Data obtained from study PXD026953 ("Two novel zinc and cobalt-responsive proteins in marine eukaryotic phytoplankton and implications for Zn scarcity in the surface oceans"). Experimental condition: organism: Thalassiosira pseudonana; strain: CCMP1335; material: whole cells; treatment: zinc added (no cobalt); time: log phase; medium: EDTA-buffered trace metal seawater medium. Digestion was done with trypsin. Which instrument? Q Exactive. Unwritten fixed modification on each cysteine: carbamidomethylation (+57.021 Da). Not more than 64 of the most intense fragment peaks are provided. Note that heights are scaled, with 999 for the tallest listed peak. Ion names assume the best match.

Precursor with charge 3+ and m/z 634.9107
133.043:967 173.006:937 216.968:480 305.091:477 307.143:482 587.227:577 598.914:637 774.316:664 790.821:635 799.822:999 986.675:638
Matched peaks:
133.043: imm C(cam)
305.091: b(3)+
307.143: y(2)+
790.821: y(12)-H2O++
799.822: y(12)++
Match: SGCEEDDKECEKECK (60%); else anything else (40%)
Neutral mass: 1901.710 Da